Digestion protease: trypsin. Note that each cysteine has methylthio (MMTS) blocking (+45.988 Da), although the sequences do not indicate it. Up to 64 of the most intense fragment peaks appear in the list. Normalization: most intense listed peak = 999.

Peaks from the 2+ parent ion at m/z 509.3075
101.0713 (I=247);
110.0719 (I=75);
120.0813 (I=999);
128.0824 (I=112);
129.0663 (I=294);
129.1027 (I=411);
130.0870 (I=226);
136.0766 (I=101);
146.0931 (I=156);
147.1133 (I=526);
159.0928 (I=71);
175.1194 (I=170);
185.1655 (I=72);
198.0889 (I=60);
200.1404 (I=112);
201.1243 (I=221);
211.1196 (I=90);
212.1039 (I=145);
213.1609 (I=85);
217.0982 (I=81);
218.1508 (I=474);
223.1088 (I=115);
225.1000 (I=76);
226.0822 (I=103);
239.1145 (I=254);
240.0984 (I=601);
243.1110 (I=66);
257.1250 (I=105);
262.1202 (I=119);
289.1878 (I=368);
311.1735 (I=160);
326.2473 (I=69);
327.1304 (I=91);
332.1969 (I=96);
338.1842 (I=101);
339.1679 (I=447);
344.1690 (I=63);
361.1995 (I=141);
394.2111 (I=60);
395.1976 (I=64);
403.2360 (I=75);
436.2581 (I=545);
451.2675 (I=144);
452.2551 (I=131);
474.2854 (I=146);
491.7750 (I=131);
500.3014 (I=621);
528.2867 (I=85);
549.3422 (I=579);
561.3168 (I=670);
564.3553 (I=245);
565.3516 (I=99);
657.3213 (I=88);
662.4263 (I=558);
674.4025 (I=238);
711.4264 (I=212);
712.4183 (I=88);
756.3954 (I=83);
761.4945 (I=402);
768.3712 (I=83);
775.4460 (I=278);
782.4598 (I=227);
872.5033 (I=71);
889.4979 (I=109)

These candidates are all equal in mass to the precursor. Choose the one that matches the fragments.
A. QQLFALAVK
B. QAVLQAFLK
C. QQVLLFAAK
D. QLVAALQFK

C, peptide QQVLLFAAK.

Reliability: 99%
Fragment annotation: 101.0713 (a1), 120.0813 (imm. F), 129.1027 (y1-H2O), 130.0870 (y1-NH3), 147.1133 (y1), 185.1655 (int. VL-CO), 200.1404 (y2-H2O), 201.1243 (y2-NH3), 213.1609 (int. VL), 218.1508 (y2), 239.1145 (b2-H2O), 240.0984 (b2-NH3), 257.1250 (b2), 289.1878 (y3), 326.2473 (int. VLL), 332.1969 (int. LFA), 338.1842 (b3-H2O), 339.1679 (b3-NH3), 403.2360 (int. LFAA), 436.2581 (y4), 451.2675 (b4-H2O), 452.2551 (b4-NH3), 500.3014 (precursor-H2O(2+)), 549.3422 (y5), 564.3553 (b5-H2O), 662.4263 (y6), 711.4264 (b6-H2O), 761.4945 (y7), 782.4598 (b7-H2O)